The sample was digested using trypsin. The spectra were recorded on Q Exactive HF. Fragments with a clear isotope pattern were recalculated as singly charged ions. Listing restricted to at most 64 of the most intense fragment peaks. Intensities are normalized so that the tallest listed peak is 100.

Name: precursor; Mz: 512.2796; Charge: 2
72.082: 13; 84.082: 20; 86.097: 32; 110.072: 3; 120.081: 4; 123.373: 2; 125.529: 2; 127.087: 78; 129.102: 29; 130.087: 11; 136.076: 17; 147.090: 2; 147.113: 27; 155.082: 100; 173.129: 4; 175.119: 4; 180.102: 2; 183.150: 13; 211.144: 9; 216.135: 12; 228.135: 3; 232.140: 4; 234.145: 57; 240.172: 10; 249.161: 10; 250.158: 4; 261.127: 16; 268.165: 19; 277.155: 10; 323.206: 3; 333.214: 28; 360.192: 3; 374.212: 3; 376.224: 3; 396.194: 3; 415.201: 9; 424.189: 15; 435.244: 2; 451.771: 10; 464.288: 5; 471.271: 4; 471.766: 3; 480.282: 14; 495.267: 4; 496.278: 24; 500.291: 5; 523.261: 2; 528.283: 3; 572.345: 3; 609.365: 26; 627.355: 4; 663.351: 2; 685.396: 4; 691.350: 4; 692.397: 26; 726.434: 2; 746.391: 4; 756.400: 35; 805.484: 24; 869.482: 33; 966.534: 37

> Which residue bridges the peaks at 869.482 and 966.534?
The two peaks differ by 97.052; this matches proline (P), residue mass 97.053.

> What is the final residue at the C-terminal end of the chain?
That is lysine (K).

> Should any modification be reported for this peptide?
Yes, as follows: oxidation on M4.

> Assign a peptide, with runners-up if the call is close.
GPLM[Oxidation]LYVSK, 0.99

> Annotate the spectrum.
y1 +K at 147.113 | y2 +S at 234.145 | y3 +V at 333.214 | y4 +Y at 496.278 | y5 +L at 609.365 | y6 +M[Oxidation] at 756.400 | y7 +L at 869.482 | y7²⁺ at 435.244 | y8 +P at 966.534 | b2 +GP at 155.082 | b3 +L at 268.165 | b4 +M[Oxidation] at 415.201 | b5 +L at 528.283 | b6 +Y at 691.350 | y1-H2O at 129.102 | y1-NH3 at 130.087 | y2-H2O at 216.135 | y6-CH4SO at 692.397 | y7-CH4SO at 805.484 | b3-H2O at 250.158 | b5-CH4SO at 464.288 | b6-CH4SO at 627.355 | a2 at 127.087 | a3 at 240.172 | a5 at 500.291 | a6 at 663.351 | precursor-CH4SO²⁺ at 480.282 | PL-CO internal at 183.150 | PL internal at 211.144 | LY-CO internal at 249.161 | LM[Oxidation] internal at 261.127 | LY internal at 277.155 | LM[Oxidation]L internal at 374.212 | LYV internal at 376.224 | M[Oxidation]LY internal at 424.189 | M[Oxidation]LYV internal at 523.261 | V immonium at 72.082 | K-NH3 immonium at 84.082 | L/I immonium at 86.097 | Y immonium at 136.076

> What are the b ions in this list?
b2, b3, b4, b5 and b6.

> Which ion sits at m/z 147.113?
The peak at m/z 147.113 belongs to y1, i.e. the last residue (K), charge 1+.

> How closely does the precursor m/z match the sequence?
Since the calculated m/z is 512.2808, the error works out to -2.3 ppm.